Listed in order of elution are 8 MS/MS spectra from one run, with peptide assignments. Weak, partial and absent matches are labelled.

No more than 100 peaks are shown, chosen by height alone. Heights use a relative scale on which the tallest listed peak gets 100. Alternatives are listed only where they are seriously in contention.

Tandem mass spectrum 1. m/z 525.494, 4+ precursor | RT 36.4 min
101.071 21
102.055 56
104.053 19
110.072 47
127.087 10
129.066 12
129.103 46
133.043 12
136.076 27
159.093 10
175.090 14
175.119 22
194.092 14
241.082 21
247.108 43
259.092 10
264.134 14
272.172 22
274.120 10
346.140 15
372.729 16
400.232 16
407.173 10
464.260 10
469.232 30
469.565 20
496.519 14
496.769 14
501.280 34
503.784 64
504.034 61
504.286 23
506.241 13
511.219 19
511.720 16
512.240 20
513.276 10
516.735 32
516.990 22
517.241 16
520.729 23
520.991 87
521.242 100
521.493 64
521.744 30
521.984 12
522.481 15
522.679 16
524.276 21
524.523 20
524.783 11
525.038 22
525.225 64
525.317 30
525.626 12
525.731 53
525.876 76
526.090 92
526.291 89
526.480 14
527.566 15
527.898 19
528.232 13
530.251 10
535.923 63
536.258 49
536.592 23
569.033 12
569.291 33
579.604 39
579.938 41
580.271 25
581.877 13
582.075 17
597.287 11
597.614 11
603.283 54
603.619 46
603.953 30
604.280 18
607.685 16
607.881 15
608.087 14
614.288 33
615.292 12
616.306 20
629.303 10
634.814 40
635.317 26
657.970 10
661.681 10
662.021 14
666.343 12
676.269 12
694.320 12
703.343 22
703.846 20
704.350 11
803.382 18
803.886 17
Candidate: QYAMAEHMAK(+14.02)GNHDTAGPR (prob. 0.80)
Precursor neutral mass: 2097.947 Da
Labelled peaks: a1 101.071, imm. E 102.055, imm. M 104.053, imm. H 110.072, AG internal 129.066, imm. Y 136.076, y1 175.119, a2 264.134, y2 272.172, b2-H2O 274.120, b3-NH3 346.140, y4 400.232, b7-H2O(2+) 407.173, y13(3+) 469.232, y13(3+) iso1 469.565, y5 501.280, y14(3+) 512.240, p-H2O(4+) 520.991, p-NH3(4+) 521.242, p-NH3(4+) iso1 521.493, p-NH3(4+) iso2 521.744, y15(3+) 535.923, y15(3+) iso1 536.258, y15(3+) iso2 536.592, y11(2+) 569.291, y16(3+) 579.604, y16(3+) iso1 579.938, y16(3+) iso2 580.271, y17(3+) 603.283, y17(3+) iso1 603.619, y17(3+) iso2 603.953, y6 616.306, y12(2+) 634.814, y12(2+) iso1 635.317, y13(2+) 703.343, y13(2+) iso1 703.846, y13(2+) iso2 704.350, y15(2+) 803.382, y15(2+) iso1 803.886

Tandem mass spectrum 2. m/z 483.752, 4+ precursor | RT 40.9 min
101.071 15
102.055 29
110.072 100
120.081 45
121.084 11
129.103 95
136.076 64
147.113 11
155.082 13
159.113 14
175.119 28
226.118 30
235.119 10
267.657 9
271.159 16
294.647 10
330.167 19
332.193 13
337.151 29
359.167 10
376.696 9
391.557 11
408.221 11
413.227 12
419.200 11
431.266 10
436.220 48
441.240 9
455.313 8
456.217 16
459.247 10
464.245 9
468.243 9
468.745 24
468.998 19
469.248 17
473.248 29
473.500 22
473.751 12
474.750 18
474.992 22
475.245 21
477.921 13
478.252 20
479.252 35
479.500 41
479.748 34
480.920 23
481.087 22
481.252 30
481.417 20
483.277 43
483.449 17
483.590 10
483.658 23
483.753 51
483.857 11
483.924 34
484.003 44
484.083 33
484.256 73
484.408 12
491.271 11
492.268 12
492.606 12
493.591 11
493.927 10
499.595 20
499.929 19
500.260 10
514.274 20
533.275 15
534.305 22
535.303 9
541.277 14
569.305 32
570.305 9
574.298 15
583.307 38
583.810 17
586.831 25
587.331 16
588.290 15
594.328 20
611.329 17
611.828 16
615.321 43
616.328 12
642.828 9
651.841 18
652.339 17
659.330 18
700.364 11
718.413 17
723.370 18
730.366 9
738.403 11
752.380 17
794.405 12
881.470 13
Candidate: MTTVPPHSVQVHTTTHR as its M+3 isotope (prob. 0.99)
Precursor neutral mass: 1930.979 Da (M+3 peak); Stretches of unproven order: M1-V4, S8-V11, T15-H16
Labelled peaks: imm. Q 101.071, imm. H 110.072, y1 175.119, y6(2+) 376.696, y3 413.227, y8-H2O(2+) 481.252, y13(3+) 499.595, y13(3+) iso1 499.929, y13(3+) iso2 500.260, y4 514.274, y10-H2O(2+) 574.298, y10(2+) 583.307, y10(2+) iso1 583.810, y5 615.321, y5 iso1 616.328, y11-H2O(2+) 642.828, y11(2+) 651.841, y11(2+) iso1 652.339, y12(2+) 700.364, y6 752.380

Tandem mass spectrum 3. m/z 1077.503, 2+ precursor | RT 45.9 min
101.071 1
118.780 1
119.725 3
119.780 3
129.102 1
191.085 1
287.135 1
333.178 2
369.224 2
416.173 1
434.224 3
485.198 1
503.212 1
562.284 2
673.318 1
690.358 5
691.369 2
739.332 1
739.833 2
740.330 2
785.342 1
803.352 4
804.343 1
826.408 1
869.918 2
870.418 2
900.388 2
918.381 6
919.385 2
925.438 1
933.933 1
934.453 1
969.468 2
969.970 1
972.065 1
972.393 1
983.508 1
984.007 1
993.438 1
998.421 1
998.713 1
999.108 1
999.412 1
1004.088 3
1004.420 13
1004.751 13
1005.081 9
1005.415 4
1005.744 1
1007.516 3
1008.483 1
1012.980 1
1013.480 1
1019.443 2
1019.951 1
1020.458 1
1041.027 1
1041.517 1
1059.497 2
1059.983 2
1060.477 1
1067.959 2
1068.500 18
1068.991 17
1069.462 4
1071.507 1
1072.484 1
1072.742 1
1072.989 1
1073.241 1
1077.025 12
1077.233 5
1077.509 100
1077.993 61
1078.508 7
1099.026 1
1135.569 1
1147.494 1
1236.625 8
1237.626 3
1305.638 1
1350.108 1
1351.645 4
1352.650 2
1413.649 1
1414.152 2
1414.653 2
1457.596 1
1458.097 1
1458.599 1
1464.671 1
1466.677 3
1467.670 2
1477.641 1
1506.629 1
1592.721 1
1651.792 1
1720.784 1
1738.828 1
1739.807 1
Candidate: ESAQSGKDN(+0.98)TQGFLQQTGEK (prob. 0.99)
Precursor neutral mass: 2152.991 Da; Stretches of unproven order: G6-K7, G12-L14, G18-K20
Labelled peaks: imm. Q 101.071, y1-H2O 129.102, SAQ internal 287.135, y3 333.178, b4 416.173, y4 434.224, b5-H2O 485.198, b5 503.212, y5 562.284, y6-NH3 673.318, b8-H2O 785.342, b8 803.352, y15(2+) 826.408, y16(2+) 869.918, y16(2+) iso1 870.418, b9 918.381, b9 iso1 919.385, y17-NH3(2+) 925.438, y17(2+) 933.933, y18(2+) 969.468, y18(2+) iso1 969.970, y9 1007.516, y19(2+) 1012.980, y19(2+) iso1 1013.480, b10 1019.443, p-H2O(2+) 1068.500, p(2+) 1077.509, y10 1135.569, b11 1147.494, y11 1236.625, y11 iso1 1237.626, y12 1351.645, y12 iso1 1352.650, b14 1464.671, y13 1466.677, y13 iso1 1467.670, b15 1592.721, y15 1651.792, b16 1720.784, y16 1738.828

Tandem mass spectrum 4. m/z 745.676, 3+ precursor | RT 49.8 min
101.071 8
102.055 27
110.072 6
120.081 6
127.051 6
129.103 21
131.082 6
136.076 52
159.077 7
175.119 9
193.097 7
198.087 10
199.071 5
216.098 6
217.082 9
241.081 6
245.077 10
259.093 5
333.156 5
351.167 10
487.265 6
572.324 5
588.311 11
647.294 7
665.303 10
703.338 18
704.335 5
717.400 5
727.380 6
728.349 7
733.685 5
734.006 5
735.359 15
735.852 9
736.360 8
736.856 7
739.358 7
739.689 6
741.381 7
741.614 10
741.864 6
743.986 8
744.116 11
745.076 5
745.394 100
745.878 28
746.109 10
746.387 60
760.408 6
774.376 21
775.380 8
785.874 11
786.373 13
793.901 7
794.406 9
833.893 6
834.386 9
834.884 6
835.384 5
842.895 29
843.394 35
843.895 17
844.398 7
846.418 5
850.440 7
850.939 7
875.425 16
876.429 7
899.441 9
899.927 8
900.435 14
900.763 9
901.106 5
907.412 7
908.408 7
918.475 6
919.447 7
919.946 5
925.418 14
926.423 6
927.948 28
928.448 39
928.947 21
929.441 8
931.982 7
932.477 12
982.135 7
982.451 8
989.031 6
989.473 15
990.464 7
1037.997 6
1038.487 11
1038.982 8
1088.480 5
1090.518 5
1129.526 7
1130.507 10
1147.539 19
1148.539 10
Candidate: QHGN(+0.98)IGGPYYGTNTADTGTGPR (prob. 0.75) / Q(+0.98)HGNIGGPYYGTNTADTGTGPR (prob. 0.20)
Precursor neutral mass: 2234.006 Da
Labelled peaks (best match): a1 101.071, imm. H 110.072, imm. Y 136.076, y1 175.119, GTG-H2O internal 198.087, GTG internal 216.098, b7(2+) 333.156, y5 487.265, y6 588.311, b7-H2O 647.294, b7 665.303, y7 703.338, y7 iso1 704.335, y8 774.376, y8 iso1 775.380, y9 875.425, y9 iso1 876.429, b9-H2O 907.412, b9-H2O iso1 908.408, b9 925.418, b9 iso1 926.423, y10 989.473, b10 1088.480, y11 1090.518, y12-H2O 1129.526, y12-NH3 1130.507, y12 1147.539, y12 iso1 1148.539

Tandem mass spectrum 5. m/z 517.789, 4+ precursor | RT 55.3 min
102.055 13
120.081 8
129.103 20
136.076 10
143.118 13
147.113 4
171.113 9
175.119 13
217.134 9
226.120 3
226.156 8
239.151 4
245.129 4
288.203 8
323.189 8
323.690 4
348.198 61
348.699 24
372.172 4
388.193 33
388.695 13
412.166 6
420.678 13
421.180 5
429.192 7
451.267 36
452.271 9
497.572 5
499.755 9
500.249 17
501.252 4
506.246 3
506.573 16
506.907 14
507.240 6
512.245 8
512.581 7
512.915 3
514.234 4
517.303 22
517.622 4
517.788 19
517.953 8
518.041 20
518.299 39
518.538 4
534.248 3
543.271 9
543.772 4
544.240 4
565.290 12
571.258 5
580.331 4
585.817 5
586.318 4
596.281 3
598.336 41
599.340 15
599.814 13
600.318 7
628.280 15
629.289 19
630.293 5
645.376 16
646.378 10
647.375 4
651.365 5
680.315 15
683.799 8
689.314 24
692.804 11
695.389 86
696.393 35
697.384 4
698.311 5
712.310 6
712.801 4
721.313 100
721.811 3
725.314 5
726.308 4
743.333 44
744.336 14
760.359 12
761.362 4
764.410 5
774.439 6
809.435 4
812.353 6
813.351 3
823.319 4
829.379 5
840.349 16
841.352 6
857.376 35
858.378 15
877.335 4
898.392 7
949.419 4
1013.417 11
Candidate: RVRNDLEN(+0.98)SLPKPYLPR (prob. 0.45)
Precursor neutral mass: 2067.127 Da
Labelled peaks: imm. E 102.055, b2-NH3(2+) 120.081, imm. Y 136.076, y1 175.119, b2-NH3 239.151, y5(2+) 323.189, y5(2+) iso1 323.690, b8(2+) 499.755, p(4+) 517.788, p(4+) iso1 518.041, b9(2+) 543.271, b9(2+) iso1 543.772, b10(2+) 599.814, b10(2+) iso1 600.318, y5 645.376, y5 iso1 646.378

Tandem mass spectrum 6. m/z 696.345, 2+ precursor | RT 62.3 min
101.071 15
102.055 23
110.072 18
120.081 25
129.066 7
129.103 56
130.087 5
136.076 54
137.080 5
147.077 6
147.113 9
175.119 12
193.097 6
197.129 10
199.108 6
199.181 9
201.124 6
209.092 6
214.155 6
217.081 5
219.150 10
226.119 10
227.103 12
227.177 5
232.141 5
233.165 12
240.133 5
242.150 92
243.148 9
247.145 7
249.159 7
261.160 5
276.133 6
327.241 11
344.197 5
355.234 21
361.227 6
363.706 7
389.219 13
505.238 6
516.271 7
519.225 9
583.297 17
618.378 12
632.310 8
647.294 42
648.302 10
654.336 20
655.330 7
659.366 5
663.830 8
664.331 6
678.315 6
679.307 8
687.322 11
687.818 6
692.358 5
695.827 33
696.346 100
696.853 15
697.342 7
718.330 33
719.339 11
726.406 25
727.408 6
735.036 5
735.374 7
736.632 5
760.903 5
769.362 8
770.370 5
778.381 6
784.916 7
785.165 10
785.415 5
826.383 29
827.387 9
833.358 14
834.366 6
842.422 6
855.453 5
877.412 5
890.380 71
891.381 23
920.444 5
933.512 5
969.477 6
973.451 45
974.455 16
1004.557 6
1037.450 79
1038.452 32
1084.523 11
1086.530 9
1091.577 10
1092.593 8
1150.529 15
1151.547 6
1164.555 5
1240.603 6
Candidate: GAIIFGDAPNNM(+15.99)R (prob. 0.70) / GAIIFGDAP(+15.99)NNMR (prob. 0.05)
Precursor neutral mass: 1390.675 Da
Labelled peaks (best match): a2 101.071, imm. F 120.081, b2 129.066, y1 175.119, a3 214.155, b3 242.150, a4 327.241, b4 355.234, y9(2+) 519.225, y5-CH4SO 583.297, y11(2+) 632.310, y5 647.294, y5 iso1 648.302, y6-CH4SO 654.336, y6 718.330, y6 iso1 719.339, y7-CH4SO 769.362, y7-CH4SO iso1 770.370, y8-CH4SO 826.383, y8-CH4SO iso1 827.387, y7 833.358, y7 iso1 834.366, y8 890.380, y8 iso1 891.381, y9-CH4SO 973.451, y9-CH4SO iso1 974.455, y9 1037.450, y9 iso1 1038.452, y10-CH4SO 1086.530, y10 1150.529

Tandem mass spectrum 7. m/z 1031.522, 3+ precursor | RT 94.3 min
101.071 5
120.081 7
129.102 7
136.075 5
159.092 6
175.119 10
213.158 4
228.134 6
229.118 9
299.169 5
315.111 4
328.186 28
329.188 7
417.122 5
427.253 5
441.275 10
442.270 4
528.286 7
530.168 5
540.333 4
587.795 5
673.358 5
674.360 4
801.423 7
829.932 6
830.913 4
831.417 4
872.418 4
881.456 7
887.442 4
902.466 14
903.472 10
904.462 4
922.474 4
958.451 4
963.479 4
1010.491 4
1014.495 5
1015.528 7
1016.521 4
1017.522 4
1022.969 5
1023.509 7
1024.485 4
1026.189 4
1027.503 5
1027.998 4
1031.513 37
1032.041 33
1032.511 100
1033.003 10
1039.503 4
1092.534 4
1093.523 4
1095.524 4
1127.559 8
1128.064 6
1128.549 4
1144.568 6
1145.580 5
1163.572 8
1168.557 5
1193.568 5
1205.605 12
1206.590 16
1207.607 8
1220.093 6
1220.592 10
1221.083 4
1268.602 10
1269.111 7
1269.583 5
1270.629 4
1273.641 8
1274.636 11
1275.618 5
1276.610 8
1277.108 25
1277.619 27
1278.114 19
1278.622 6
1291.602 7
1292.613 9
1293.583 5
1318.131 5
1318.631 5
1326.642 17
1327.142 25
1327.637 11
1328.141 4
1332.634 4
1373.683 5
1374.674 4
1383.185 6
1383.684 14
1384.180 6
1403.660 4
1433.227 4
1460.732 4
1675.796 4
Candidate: LDVLVNNAAEQHLTN(+0.98)SVEEITQQQLER (prob. 0.40)
Precursor neutral mass: 3091.544 Da
Labelled peaks: imm. Q 101.071, y1 175.119, b2 229.118, b3 328.186, b3 iso1 329.188, DVLV internal 427.253, b4 441.275, y4-NH3 528.286, b5 540.333, y5 673.358, y5 iso1 674.360, y6 801.423, y7 902.466, y7 iso1 903.472, y16(2+) 963.479, y17(2+) 1027.503, y17(2+) iso1 1027.998, p(3+) 1031.513, b19(2+) 1039.503, y19(2+) 1127.559, y19(2+) iso1 1128.064, y21(2+) 1220.093, y21(2+) iso1 1220.592, y22-NH3(2+) 1268.602, y22-NH3(2+) iso1 1269.111, y10 1273.641, b23(2+) 1274.636, y22(2+) 1277.108, y22(2+) iso1 1277.619, y22(2+) iso2 1278.114, y22(2+) iso3 1278.622, y23-NH3(2+) 1318.131, y23-NH3(2+) iso1 1318.631, y23(2+) 1326.642, y23(2+) iso1 1327.142, y23(2+) iso2 1327.637, y23(2+) iso3 1328.141, y24(2+) 1383.185, y24(2+) iso1 1383.684, y24(2+) iso2 1384.180, y14 1675.796

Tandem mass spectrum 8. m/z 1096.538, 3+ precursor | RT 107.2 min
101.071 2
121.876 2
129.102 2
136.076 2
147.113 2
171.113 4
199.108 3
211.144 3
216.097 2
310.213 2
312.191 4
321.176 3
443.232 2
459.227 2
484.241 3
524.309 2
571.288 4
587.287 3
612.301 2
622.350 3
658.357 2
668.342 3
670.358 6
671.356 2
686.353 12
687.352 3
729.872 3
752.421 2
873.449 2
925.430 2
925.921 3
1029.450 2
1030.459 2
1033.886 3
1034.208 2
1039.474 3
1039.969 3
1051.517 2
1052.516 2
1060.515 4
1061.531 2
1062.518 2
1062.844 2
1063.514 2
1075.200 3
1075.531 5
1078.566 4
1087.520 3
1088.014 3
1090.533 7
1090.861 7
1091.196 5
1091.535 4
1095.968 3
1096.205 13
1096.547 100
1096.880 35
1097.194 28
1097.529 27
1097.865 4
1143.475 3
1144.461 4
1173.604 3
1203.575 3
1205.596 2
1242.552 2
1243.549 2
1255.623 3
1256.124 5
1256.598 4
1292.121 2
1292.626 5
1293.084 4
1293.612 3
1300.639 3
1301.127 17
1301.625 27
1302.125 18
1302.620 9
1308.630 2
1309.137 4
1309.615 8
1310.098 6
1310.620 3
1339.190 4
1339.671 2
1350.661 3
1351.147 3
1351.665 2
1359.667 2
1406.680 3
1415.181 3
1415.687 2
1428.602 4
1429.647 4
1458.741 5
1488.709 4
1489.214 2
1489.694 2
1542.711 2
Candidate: TPLM(+15.99)QVPVLVDLN(+0.98)GNHLWVNC(+57.02)EQQYSSK as its M+1 isotope (prob. 0.80) / TPLM(+15.99)QVPVLVDLNGN(+0.98)HLWVNC(+57.02)EQQYSSK as its M+1 isotope (prob. 0.10)
Precursor neutral mass: 3286.592 Da (M+1 peak)
Labelled peaks (best match): imm. Q 101.071, y1-H2O 129.102, imm. Y 136.076, y1 147.113, a2 171.113, b2 199.108, PVL internal 310.213, b3 312.191, y3 321.176, b4 459.227, y4 484.241, PVLVD internal 524.309, b5 587.287, y5 612.301, a6 658.357, b6-H2O 668.342, b6 686.353, b6 iso1 687.352, b16(2+) 873.449, y15(2+) 925.430, y17(2+) 1039.474, y17(2+) iso1 1039.969, y27(3+) 1062.518, y27(3+) iso1 1062.844, p-NH3(3+) 1090.533, p-NH3(3+) iso1 1090.861, p-NH3(3+) iso2 1091.196, p-NH3(3+) iso3 1091.535, p(3+) 1096.205, p(3+) iso1 1096.547, p(3+) iso2 1096.880, y9 1143.475, y10 1242.552, y10 iso1 1243.549, y22-H2O(2+) 1292.121, y22-NH3(2+) 1292.626, y22(2+) 1301.127, y22(2+) iso1 1301.625, y22(2+) iso2 1302.125, y22(2+) iso3 1302.620, y23(2+) 1350.661, y11 1428.602

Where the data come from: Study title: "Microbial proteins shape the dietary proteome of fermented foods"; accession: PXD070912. Experimental condition: material: tempeh; extract: SDS lysate, S-Trap tryptic peptides. Protein digestion was performed with trypsin. The mass spectrometer used was Orbitrap Exploris 480, with HCD as the fragmentation method.